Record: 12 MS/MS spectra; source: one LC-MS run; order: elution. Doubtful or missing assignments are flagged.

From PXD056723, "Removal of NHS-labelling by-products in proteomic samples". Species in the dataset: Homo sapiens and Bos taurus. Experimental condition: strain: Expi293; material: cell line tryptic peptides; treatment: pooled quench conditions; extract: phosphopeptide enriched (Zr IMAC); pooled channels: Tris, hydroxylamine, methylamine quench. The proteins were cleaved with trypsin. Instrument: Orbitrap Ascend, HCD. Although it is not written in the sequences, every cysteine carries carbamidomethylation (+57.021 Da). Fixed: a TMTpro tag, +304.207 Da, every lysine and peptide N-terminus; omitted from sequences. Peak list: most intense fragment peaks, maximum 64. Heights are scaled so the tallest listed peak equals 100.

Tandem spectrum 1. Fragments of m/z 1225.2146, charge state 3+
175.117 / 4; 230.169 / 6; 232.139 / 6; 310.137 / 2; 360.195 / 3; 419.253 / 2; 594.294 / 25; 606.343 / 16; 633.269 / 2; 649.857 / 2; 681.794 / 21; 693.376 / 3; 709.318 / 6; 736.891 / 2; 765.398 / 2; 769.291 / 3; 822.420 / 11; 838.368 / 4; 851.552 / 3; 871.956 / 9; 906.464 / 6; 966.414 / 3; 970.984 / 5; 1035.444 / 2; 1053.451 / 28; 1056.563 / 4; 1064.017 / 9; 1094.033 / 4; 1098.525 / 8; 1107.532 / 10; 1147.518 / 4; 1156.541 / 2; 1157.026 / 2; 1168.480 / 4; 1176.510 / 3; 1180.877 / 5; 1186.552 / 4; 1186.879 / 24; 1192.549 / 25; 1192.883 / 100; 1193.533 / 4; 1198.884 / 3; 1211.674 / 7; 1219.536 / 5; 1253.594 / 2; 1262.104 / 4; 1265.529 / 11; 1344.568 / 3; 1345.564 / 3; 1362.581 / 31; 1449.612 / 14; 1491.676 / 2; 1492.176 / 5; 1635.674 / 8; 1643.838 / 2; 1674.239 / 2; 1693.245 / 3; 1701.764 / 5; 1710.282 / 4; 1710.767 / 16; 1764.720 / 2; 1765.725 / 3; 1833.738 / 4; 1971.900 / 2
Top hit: NKGTSDSSSGNVS[Phospho]EGESPPDSQEDSFQGR
Confidence: 0.99
Modifications: phosphorylation on S13; Precursor mass error: -2.5 ppm
Peak annotations: 1192.883 is prec-98^3 isotope | 1362.581 is y12 | 1053.451 is y9 | 1192.549 is prec-98^3 | 594.294 is y5 | 681.794 is y12^2 | 606.343 is b6^2 | 1449.612 is y13 | 822.420 is b11^2 | 1265.529 is y11 | 1107.532 is b17-98^2 | 871.956 is b12^2 | 1064.017 is b16-98^2 | 1635.674 is y15 | 1211.674 is b6 | 906.464 is b13-98^2 | 232.139 is y2 | 709.318 is y6 | 970.984 is b14-98^2 | 1219.536 is prec-17^3 | 1492.176 is b24-98^2 isotope | 1147.518 is b17-18^2 | 1833.738 is y17-98 | 838.368 is y7 | 1262.104 is b20-98^2 | 1168.480 is y10 | 175.117 is y1 | 966.414 is y8 | 1345.564 is y12-17 | 1344.568 is y12-18 | 851.552 is b2 | 1765.725 is y16 isotope | 693.376 is b8^2 | 360.195 is y3 | 633.269 is y11^2 | 765.398 is b10^2 | 1035.444 is y9-18 | 736.891 is b9^2 | 649.857 is b7^2 | 419.253 is b1 | 1643.838 is b11 | 310.137 is int PPD | 1764.720 is y16 | 1491.676 is b24-98^2

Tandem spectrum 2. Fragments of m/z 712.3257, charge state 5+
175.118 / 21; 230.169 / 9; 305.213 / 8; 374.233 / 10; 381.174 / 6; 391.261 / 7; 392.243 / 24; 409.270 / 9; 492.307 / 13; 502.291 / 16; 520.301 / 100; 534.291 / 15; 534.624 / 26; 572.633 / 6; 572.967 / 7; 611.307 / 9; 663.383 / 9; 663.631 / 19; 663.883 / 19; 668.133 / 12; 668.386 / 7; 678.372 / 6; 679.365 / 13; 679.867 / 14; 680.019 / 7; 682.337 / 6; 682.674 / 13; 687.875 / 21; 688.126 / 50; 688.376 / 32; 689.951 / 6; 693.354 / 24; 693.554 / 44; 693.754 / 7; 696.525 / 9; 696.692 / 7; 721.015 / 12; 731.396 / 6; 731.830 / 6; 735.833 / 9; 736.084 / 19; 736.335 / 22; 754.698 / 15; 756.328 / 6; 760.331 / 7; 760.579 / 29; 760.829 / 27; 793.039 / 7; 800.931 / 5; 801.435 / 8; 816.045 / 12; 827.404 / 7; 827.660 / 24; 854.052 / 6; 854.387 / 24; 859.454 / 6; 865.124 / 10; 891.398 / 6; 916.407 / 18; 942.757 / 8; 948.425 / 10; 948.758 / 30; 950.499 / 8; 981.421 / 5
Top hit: SQPPGEDS[Phospho]DTDVDDDSRPPGRPAEVHLER
Confidence: 0.70
Competing matches: SQPPGEDSDT[Phospho]DVDDDSRPPGRPAEVHLER 0.15
The doubt is over which residue is modified.
Peak annotations for the first candidate: 520.301 is b2 | 534.624 is y14^3 isotope | 392.243 is b1 | 175.118 is y1 | 502.291 is b2-18 | 534.291 is y14^3 | 679.867 is y12^2 isotope | 492.307 is a2 | 682.674 is y18^3 isotope | 679.365 is y12^2 | 950.499 is y8 | 801.435 is y14^2 isotope | 305.213 is whole tag | 572.967 is y15^3 isotope | 682.337 is y18^3 | 381.174 is int PPGE | 572.633 is y15^3 | 800.931 is y14^2

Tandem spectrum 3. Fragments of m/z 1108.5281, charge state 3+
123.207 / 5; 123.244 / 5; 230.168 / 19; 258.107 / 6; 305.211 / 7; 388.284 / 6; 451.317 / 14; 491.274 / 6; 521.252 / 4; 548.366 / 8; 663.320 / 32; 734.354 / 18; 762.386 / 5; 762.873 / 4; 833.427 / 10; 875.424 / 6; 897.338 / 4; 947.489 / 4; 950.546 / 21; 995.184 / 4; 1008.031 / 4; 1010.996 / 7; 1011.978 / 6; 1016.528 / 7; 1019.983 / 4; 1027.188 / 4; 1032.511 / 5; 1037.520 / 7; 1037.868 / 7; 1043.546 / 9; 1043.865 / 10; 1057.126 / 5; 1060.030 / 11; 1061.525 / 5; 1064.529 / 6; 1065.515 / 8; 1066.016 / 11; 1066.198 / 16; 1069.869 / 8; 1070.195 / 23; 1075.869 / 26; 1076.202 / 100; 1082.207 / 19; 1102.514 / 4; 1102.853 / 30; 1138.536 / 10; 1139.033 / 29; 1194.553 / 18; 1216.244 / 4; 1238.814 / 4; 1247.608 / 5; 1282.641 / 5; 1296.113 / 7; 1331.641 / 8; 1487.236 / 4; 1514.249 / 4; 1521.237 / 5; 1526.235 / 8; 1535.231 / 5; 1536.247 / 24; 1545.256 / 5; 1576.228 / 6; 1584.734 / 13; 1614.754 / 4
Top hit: GEGDAPFSEPGTTSTQRPSS[Phospho]PETATK
Confidence: 0.80
Competing matches: GEGDAPFSEPGTTSTQRPS[Phospho]SPETATK 0.05
The doubt is over which residue is modified.
Peak annotations for the first candidate: 663.320 is b4 | 1102.853 is prec-17^3 | 1075.869 is prec-98^3 | 950.546 is y6 | 1194.553 is b9 | 734.354 is b5 | 451.317 is y1 | 1138.536 is b20-98^2 | 1065.515 is b8 | 305.211 is whole tag | 1037.520 is a8 | 1016.528 is y17-98^2 | 1011.978 is b17^2 | 491.274 is b2 | 1102.514 is prec-18^3

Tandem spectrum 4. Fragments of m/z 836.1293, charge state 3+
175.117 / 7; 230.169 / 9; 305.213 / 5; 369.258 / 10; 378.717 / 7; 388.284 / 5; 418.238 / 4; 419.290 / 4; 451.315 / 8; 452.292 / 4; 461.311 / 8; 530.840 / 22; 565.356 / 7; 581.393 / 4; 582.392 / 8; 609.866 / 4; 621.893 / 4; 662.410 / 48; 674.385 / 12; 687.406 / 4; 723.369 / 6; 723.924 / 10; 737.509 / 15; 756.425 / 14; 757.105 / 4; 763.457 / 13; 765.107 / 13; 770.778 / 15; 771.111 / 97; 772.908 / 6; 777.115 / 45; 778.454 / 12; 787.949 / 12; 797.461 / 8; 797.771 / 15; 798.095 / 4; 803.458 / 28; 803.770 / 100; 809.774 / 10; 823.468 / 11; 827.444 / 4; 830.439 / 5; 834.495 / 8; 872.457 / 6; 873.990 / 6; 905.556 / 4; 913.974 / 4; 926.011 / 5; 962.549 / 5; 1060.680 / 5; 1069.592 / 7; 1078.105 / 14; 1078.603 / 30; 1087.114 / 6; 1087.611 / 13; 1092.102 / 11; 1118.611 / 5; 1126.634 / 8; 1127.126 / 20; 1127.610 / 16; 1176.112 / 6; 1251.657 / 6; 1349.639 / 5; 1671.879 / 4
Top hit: KPS[Phospho]VSEEVQATPNK
Confidence: 0.75
Competing matches: KPSVS[Phospho]EEVQATPNK 0.20
The doubt is over which residue is modified.
Peak annotations for the first candidate: 662.410 is y3 | 803.458 is prec-98^3 | 737.509 is b1 | 763.457 is y4 | 674.385 is b7-98^2 | 787.949 is b9-98^2 | 823.468 is b10-98^2 | 369.258 is b1^2 | 723.924 is b8-98^2 | 834.495 is y5 | 451.315 is y1 | 565.356 is y2 | 873.990 is b11-98^2 | 723.369 is b7^2 | 772.908 is b8^2 | 872.457 is b10^2 | 305.213 is whole tag | 962.549 is y6 | 830.439 is prec-17^3 | 609.866 is b6-98^2 | 1671.879 is y13-98 | 452.292 is b3-98^2 | 913.974 is b11-18^2

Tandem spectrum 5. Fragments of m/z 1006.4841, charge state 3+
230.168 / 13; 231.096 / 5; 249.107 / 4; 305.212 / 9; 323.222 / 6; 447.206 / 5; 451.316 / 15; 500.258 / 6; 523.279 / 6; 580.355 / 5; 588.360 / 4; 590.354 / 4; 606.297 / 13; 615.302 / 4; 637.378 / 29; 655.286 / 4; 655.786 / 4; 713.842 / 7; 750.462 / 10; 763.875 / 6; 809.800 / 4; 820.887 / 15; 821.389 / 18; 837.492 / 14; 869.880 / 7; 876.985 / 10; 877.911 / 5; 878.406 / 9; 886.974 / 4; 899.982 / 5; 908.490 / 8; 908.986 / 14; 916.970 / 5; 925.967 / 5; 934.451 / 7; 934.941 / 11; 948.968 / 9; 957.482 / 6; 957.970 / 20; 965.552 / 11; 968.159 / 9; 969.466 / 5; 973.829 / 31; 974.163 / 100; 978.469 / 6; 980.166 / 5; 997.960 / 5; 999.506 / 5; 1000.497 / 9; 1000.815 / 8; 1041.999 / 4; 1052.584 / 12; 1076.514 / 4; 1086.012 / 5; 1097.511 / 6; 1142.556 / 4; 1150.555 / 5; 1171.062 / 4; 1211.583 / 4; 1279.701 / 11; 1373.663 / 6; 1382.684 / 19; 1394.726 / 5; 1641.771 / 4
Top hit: REGPGS[Phospho]EPDSQVDGGLSGASLGEK
Confidence: 0.98
Modifications: phosphorylation on S6; Precursor mass error: -11.0 ppm
Peak annotations: 974.163 is prec-98^3 isotope | 973.829 is prec-98^3 | 637.378 is y3 | 821.389 is b13-98^2 isotope | 451.316 is y1 | 820.887 is b13-98^2 | 837.492 is y5 | 606.297 is b9-98^2 | 1052.584 is y8 | 1279.701 is y11 | 965.552 is y7 | 750.462 is y4 | 878.406 is b15-98^2 isotope | 305.212 is whole tag | 1000.815 is prec-17^3 | 934.451 is b16-98^2 | 713.842 is b11-98^2 | 869.880 is b13^2 | 500.258 is b7-98^2 | 999.506 is b7-98 | 1394.726 is y12 | 877.911 is b15-98^2 | 580.355 is y2 | 1211.583 is b9-98 | 1041.999 is b19-98^2 | 655.786 is b9^2 isotope | 655.286 is b9^2 | 590.354 is b2

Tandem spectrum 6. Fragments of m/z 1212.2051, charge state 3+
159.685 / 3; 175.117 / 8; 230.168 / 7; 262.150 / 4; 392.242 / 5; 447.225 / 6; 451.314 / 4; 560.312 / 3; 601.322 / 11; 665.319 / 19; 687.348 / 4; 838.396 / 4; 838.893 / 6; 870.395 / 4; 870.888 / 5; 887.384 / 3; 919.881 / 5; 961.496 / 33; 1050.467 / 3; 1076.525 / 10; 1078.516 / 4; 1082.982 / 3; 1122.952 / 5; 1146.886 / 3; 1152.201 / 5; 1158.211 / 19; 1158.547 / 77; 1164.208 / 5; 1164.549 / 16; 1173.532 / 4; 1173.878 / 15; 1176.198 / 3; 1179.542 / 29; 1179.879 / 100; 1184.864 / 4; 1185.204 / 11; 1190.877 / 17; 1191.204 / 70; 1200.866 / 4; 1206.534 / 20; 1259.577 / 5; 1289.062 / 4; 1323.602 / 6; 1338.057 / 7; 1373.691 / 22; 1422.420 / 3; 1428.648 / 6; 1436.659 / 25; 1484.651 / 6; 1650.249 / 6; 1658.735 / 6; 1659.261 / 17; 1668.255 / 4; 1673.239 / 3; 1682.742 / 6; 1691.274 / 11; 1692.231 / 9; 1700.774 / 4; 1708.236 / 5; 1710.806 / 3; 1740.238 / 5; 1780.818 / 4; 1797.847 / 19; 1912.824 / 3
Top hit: SGM[Oxidation]S[Phospho]PEQSRFQSDSSSYPTVDSNSLLGQSR
Confidence: 0.90
Modifications: oxidation on M3 and phosphorylation on S4; Precursor mass error: -7.7 ppm
Peak annotations: 1179.879 is prec-98^3 isotope | 1158.547 is y11-17 | 1191.204 is prec-64^3 isotope | 961.496 is y9 | 1179.542 is prec-98^3 | 1436.659 is y26^2 | 1373.691 is y13 | 1206.534 is prec-17^3 | 665.319 is b4-98 | 1797.847 is y17 | 1190.877 is prec-64^3 | 1076.525 is y10 | 175.117 is y1 | 1658.735 is b12-64 | 447.225 is y4 | 1323.602 is y24^2 | 392.242 is b1 | 1122.952 is b17-17^2 | 1259.577 is y23^2 | 262.150 is y2 | 687.348 is y13^2 | 870.395 is b13-98^2 | 1780.818 is y17-17 | 1710.806 is y16 | 560.312 is y5

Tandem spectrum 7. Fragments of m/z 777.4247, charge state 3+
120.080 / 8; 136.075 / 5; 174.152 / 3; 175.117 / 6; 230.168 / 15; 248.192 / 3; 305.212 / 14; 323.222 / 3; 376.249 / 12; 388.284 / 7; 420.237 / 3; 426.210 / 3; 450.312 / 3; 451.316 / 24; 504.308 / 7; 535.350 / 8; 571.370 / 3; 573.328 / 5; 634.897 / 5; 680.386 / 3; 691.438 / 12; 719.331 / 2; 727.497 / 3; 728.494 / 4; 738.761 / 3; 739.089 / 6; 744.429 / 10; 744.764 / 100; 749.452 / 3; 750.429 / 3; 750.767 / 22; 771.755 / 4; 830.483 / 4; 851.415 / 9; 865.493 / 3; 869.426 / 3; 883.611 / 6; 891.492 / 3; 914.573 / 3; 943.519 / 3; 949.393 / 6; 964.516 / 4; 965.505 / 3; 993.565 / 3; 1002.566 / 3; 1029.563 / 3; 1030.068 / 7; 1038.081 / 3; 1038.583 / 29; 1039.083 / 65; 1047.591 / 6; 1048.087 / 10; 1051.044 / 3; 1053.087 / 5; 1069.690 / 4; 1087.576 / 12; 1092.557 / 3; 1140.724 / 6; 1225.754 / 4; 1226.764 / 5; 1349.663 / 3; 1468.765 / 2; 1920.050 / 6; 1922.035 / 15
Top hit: AQS[Phospho]YDIQAWKK
Confidence: 0.99
Modifications: phosphorylation on S3; Precursor mass error: -5.6 ppm
Peak annotations: 744.764 is prec-98^3 | 451.316 is y1 | 305.212 is whole tag | 376.249 is b1 | 691.438 is y6^2 | 851.415 is b5-98 | 535.350 is y3^2 | 504.308 is b2 | 1140.724 is y4 | 949.393 is b5 | 883.611 is y2 | 634.897 is y5^2 | 136.075 is imm(Y) | 573.328 is b3-98 | 830.483 is y8^2 | 771.755 is prec-17^3 | 1069.690 is y3 | 891.492 is b10-98^2 | 1092.557 is b7-98 | 1349.663 is b9-98

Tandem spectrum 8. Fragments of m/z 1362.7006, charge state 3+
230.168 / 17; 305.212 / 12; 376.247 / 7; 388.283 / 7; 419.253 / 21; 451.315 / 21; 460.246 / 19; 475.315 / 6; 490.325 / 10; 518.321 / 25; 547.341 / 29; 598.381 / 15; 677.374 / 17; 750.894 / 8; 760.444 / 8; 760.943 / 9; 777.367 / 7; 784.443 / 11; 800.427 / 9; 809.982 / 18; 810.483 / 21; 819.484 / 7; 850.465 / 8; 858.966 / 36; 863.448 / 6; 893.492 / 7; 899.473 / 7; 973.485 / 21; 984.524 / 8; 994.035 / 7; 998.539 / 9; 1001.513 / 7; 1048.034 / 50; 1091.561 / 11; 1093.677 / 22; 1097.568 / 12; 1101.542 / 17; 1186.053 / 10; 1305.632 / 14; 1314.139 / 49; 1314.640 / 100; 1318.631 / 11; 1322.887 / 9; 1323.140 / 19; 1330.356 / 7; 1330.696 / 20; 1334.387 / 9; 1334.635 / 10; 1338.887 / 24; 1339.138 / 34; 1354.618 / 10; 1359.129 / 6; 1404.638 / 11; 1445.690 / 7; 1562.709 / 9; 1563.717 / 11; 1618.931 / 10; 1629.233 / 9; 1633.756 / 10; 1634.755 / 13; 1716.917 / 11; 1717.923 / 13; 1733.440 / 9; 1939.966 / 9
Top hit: SSVKT[Phospho]PETVVPTAPELQASASTDQPVTSEPTSR
Confidence: 0.50
Competing matches: S[Phospho]SVKTPETVVPTAPELQASASTDQPVTSEPTSR 0.20; SS[Phospho]VKTPETVVPTAPELQASASTDQPVTSEPTSR 0.20
The doubt is over which residue is modified.
Peak annotations for the first candidate: 858.966 is b10^2 | 547.341 is b5-98^2 | 1093.677 is b5-98 | 973.485 is y9 | 810.483 is b10-98^2 isotope | 460.246 is y4 | 809.982 is b10-98^2 | 1101.542 is y10 | 1634.755 is y16 isotope | 1717.923 is b10 isotope | 305.212 is whole tag | 1097.568 is b15-18^2 | 1404.638 is y13 | 1563.717 is y15 isotope | 1716.917 is b10 | 1633.756 is y16 | 800.427 is b9-18^2 | 1562.709 is y15 | 760.943 is b9-98^2 isotope | 750.894 is b8-18^2 | 984.524 is b13-18^2 | 760.444 is b9-98^2 | 777.367 is y7

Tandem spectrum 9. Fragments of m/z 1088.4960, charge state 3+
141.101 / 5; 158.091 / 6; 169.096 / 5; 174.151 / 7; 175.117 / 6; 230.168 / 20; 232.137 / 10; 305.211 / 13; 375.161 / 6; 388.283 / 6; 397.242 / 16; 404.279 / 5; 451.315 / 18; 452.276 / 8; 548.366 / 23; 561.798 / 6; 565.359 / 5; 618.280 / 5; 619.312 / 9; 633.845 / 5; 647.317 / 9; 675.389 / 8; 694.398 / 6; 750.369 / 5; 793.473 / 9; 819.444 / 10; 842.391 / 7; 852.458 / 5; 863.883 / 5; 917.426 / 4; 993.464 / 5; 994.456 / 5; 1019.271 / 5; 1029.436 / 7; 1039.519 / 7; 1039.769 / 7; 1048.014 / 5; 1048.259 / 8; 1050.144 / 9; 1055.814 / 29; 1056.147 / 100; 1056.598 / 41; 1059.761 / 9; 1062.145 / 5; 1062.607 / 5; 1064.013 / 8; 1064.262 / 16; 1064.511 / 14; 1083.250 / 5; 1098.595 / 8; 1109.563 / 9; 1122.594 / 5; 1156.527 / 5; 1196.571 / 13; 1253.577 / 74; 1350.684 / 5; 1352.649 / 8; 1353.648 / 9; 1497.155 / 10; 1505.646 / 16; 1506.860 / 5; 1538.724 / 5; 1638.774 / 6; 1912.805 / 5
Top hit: TS[Phospho]SISGPLS[Phospho]PAYTGQVPYNYNQLEGR
Confidence: 0.35
Competing matches: TSS[Phospho]ISGPLS[Phospho]PAYTGQVPYNYNQLEGR 0.35; T[Phospho]SSISGPLS[Phospho]PAYTGQVPYNYNQLEGR 0.10; TSSIS[Phospho]GPLS[Phospho]PAYTGQVPYNYNQLEGR 0.10
The doubt is over which residue is modified.
Peak annotations for the first candidate: 1253.577 is y10 | 1196.571 is b9-98 | 305.211 is whole tag | 232.137 is y2 | 819.444 is b6-98 | 1353.648 is y11 isotope | 675.389 is b4-98 | 1352.649 is y11 | 842.391 is b5-18 | 175.117 is y1 | 375.161 is int PYN | 158.091 is y1-17 | 1638.774 is y14 | 618.280 is int PAYTGQ | 993.464 is y8 | 1156.527 is y9 | 917.426 is b6

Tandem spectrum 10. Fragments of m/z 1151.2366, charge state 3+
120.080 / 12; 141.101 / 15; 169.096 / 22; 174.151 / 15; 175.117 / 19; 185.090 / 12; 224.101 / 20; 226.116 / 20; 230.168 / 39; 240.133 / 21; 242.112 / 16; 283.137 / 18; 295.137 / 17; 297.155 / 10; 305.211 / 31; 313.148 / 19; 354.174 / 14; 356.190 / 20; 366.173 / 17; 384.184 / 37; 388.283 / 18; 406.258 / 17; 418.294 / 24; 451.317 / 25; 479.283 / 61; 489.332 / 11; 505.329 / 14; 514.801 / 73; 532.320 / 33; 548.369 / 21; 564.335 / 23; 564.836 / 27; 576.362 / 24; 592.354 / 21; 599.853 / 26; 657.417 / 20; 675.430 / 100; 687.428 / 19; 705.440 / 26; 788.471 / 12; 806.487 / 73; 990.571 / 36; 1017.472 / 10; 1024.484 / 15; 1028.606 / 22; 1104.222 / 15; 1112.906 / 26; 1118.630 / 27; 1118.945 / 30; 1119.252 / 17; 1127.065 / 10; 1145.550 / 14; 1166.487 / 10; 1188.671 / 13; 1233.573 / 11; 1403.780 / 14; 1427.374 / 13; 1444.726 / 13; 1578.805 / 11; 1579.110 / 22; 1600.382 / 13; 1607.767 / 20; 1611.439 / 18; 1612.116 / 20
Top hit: TVSLTPSPTTQVETPDLVDHDNTS[Phospho]PLFR
Confidence: 0.75
Competing matches: TVSLTPSPTTQVETPDLVDHDNT[Phospho]SPLFR 0.10
The doubt is over which residue is modified.
Peak annotations for the first candidate: 806.487 is b5 | 990.571 is b7 | 532.320 is y4 | 305.211 is whole tag | 705.440 is b4 | 592.354 is b3 | 1607.767 is y14-98 | 175.117 is y1 | 687.428 is b4-18 | 406.258 is b1 | 1145.550 is prec-17^3 | 505.329 is b2 | 1188.671 is b9 | 120.080 is imm(F) | 788.471 is b5-18 | 1166.487 is y9

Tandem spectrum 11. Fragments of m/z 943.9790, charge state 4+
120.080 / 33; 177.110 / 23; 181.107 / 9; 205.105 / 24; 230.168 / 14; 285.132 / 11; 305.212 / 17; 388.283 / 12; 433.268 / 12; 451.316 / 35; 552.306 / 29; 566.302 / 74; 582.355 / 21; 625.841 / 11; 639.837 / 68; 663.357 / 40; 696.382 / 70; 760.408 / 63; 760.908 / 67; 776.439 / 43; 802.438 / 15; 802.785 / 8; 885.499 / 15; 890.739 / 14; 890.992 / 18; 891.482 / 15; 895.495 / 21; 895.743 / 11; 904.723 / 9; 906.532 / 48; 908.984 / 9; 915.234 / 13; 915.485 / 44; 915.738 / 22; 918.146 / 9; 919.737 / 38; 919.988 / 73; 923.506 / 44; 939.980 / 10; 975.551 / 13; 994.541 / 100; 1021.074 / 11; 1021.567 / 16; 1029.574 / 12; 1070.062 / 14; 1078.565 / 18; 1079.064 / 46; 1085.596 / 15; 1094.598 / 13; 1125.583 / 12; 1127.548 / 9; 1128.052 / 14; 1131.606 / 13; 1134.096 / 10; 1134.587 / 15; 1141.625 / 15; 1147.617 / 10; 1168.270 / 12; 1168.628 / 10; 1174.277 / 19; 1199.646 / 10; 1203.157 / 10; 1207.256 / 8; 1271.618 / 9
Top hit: QTELFAHFIQPSAQKS[Phospho]PTS[Phospho]PLNMK
Confidence: 0.65
Competing matches: QTELFAHFIQPS[Phospho]AQKSPTS[Phospho]PLNMK 0.20; QTELFAHFIQPSAQKSPT[Phospho]S[Phospho]PLNMK 0.05
The doubt is over which residue is modified.
Peak annotations for the first candidate: 994.541 is b6 | 566.302 is b7^2 | 696.382 is b9^2 | 639.837 is b8^2 | 760.908 is b10^2 isotope | 760.408 is b10^2 | 906.532 is y5 | 1079.064 is y14-98^2 isotope | 923.506 is b5 | 776.439 is b4 | 663.357 is b3 | 451.316 is y1 | 120.080 is imm(F) | 582.355 is y2 | 1078.565 is y14-98^2 | 305.212 is whole tag | 1128.052 is y14^2 isotope | 1131.606 is b7 | 975.551 is y6-98 | 433.268 is b1 | 285.132 is int HF | 1271.618 is y8 | 1127.548 is y14^2

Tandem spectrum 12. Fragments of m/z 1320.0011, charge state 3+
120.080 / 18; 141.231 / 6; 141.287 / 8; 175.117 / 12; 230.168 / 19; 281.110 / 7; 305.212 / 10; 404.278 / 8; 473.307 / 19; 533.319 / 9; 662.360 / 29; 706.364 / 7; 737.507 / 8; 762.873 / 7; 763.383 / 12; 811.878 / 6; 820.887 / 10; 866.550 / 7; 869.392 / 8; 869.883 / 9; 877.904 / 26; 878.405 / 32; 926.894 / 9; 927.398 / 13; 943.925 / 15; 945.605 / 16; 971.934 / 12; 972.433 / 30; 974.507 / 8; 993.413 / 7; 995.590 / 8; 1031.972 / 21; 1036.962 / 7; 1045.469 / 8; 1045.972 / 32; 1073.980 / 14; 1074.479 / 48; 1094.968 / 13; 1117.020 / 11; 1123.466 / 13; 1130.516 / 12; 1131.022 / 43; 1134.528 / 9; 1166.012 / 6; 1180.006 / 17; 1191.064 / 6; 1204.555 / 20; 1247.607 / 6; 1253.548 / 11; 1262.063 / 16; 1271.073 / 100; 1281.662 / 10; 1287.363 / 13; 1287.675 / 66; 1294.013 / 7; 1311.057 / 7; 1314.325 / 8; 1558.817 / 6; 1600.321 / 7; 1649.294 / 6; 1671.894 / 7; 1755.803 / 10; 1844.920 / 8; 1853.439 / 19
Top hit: VEEPSQCLASGTAISELIIEDNNAS[Phospho]PQKLR
Confidence: 0.80
Peak annotations: 662.360 is b3 | 473.307 is y5^2 | 945.605 is y5 | 175.117 is y1 | 305.212 is whole tag | 533.319 is b2 | 1134.528 is b7 | 974.507 is b6 | 1314.325 is prec-17^3 | 404.278 is b1 | 706.364 is y9^2 | 1247.607 is b8